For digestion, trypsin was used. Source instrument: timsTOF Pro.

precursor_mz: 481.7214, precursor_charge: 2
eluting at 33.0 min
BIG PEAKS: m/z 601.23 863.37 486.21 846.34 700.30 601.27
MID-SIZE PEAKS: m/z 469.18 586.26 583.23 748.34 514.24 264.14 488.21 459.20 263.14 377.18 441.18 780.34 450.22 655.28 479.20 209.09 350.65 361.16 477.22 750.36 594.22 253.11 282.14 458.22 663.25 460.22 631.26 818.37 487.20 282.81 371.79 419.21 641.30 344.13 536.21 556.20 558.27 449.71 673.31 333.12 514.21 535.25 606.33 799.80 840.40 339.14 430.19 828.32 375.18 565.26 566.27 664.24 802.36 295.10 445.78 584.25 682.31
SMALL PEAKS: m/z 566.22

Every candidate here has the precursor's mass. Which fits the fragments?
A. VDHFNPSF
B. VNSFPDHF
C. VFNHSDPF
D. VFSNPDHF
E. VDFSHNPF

The answer is E, VDFSHNPF.

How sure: very strong
What each peak is: y2 at 263.14, int. SHN at 339.14, b6++ at 350.65, y3 at 377.18, int. FSHN at 486.21, int. DFSH at 487.20, y4 at 514.24, a5 at 558.27, y5-NH3 at 584.25, b5 at 586.26, y5 at 601.27, b6-H2O at 682.31, b6 at 700.30, y6 at 748.34, b7-NH3 at 780.34, y7-NH3 at 846.34, y7 at 863.37